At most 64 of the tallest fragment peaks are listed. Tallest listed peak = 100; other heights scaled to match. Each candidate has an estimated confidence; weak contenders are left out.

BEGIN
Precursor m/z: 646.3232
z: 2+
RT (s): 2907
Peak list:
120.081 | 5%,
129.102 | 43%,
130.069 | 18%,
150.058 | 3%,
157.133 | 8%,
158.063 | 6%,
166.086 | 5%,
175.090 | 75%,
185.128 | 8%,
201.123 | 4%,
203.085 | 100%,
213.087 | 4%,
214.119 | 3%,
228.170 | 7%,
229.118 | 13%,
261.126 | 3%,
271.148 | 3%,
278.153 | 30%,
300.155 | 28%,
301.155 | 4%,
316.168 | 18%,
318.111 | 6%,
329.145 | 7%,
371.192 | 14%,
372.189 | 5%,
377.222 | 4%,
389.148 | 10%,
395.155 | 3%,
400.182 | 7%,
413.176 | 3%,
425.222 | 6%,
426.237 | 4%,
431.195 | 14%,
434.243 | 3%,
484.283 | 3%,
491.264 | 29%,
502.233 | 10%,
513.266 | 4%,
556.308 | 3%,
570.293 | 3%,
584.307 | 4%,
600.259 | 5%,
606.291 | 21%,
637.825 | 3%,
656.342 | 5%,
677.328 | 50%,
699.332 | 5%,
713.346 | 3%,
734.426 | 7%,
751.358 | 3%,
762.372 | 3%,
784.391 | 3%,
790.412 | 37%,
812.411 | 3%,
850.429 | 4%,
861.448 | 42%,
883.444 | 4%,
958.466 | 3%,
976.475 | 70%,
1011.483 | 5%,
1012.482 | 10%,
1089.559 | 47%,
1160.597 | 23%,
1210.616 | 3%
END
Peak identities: 150.058 -> y1, 157.133 -> int. AL-CO, 175.090 -> a2, 185.128 -> int. AL, 201.123 -> int. LD-CO, 203.085 -> b2, 214.119 -> int. GGV, 228.170 -> int. VK, 229.118 -> int. LD, 261.126 -> y2-NH3, 278.153 -> y2, 300.155 -> int. ALD, 316.168 -> b3, 329.145 -> int. DGGV, 371.192 -> int. ALDA, 377.222 -> y3, 431.195 -> b4, 434.243 -> y4, 491.264 -> y5, 502.233 -> b5, 606.291 -> y6, 677.328 -> y7, 790.412 -> y8, 861.448 -> y9, 958.466 -> y10-H2O, 976.475 -> y10, 1089.559 -> y11, 1160.597 -> y12
Suggested sequence: MALDALADGGVKM
How sure: 0.99
Modifications: none
Chemical formula: C54H94N14O18S2
Calculated monoisotopic mass: 1290.6312 Da
Precursor mass error: +0.5 ppm
Explained intensity: 76%
Bonds covered: 12 of 12
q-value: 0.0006
Protein match: Pyrroline-5-carboxylate reductase 2 (PYCR2, Q96C36)
Organism: Homo sapiens
Neutral mass: 1290.632 Da

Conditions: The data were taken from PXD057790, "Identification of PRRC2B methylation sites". Sample organism: Homo sapiens. Experimental condition: strain: HEK 293T; extract: chymotrypsin digest. Protein cleavage by chymotrypsin. Tandem mass spectra were obtained on Q Exactive by means of HCD fragmentation.